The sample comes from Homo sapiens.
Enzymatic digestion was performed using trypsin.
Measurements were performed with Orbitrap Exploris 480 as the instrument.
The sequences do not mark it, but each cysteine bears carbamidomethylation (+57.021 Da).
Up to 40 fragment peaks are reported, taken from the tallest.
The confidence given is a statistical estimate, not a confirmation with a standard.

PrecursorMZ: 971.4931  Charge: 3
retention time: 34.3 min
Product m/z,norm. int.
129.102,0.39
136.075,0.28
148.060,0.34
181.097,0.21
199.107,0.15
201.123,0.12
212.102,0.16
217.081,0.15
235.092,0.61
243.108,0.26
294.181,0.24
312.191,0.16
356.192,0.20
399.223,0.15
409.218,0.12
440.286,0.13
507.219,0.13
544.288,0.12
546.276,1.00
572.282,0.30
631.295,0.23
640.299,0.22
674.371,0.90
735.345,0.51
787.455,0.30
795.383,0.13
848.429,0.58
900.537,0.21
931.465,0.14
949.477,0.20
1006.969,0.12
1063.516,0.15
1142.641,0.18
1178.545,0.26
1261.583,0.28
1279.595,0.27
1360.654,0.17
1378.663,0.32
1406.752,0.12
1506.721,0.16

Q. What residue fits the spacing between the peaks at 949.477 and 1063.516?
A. A gap of 114.039 fits asparagine (N), residue mass 114.043.

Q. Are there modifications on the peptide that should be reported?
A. No.

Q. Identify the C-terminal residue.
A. It is glutamate (E).

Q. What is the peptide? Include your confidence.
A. IASHYYITNDTVQTYNQLLKPTLSE
Certainty: confident

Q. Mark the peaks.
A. 136.075 Imm-Y | 148.060 y1 | 181.097 PT-H2O internal | 199.107 PT internal | 201.123 TV internal | 217.081 y2-H2O | 235.092 y2 | 243.108 NQ internal | 294.181 PTL-H2O internal | 312.191 PTL internal | 356.192 NQL internal | 399.223 PTLS internal | 409.218 b4 | 440.286 LKPT internal | 507.219 QTYN internal | 544.288 a5 | 546.276 y5 | 572.282 b5 | 631.295 b11-H2O²⁺ | 640.299 b11²⁺ | 674.371 y6 | 735.345 b6 | 787.455 y7 | 795.383 b14-H2O²⁺ | 848.429 b7 | 900.537 y8 | 931.465 b8-H2O | 949.477 b8 | 1006.969 b17²⁺ | 1063.516 b9 | 1142.641 y10 | 1178.545 b10 | 1261.583 b11-H2O | 1279.595 b11 | 1360.654 b12-H2O | 1378.663 b12 | 1406.752 y12 | 1506.721 b13

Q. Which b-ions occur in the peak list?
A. b4, b5, b6, b7, b8, b9, b10, b11, b12, b13 and b17.

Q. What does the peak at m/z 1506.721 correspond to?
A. m/z 1506.721, ion b13, the first 13 residues (IASHYYITNDTVQ), charge 1+.

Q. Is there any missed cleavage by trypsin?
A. No.

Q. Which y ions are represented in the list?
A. y1, y2, y5, y6, y7, y8, y10 and y12.